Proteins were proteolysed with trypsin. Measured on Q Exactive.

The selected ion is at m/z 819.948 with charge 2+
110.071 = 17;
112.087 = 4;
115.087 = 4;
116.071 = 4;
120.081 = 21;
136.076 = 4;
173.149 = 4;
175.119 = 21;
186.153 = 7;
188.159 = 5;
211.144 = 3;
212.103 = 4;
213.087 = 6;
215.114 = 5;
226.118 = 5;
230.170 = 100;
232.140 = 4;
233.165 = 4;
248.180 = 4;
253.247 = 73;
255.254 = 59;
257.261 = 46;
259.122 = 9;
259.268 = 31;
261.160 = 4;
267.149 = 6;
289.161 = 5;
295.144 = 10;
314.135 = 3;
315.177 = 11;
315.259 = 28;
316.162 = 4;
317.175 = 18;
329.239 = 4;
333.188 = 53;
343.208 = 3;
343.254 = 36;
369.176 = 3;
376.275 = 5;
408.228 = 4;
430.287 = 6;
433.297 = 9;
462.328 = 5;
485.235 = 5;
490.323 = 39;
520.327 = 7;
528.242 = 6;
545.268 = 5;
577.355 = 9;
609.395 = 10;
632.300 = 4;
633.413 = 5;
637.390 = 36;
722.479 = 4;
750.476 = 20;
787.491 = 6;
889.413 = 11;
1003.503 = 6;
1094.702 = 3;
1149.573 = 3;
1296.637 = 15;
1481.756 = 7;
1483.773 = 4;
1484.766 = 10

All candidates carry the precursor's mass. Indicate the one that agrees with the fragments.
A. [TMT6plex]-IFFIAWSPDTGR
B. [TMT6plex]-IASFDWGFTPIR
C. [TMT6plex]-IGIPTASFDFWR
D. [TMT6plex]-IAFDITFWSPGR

Answer: A

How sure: near certain, 99%
Assignments: {"112.087": "R-NH3 immonium", "120.081": "F immonium", "175.119": "y1", "215.114": "y2-NH3", "230.170": "intact tag", "232.140": "y2", "314.135": "internal-PDT", "315.177": "y3-H2O", "315.259": "a1", "316.162": "y3-NH3", "333.188": "y3", "343.254": "b1", "408.228": "internal-FFI", "462.328": "a2", "490.323": "b2", "528.242": "y5-NH3", "545.268": "y5", "609.395": "a3", "632.300": "y6", "637.390": "b3", "722.479": "a4", "750.476": "b4", "889.413": "y8", "1149.573": "y10", "1296.637": "y11"}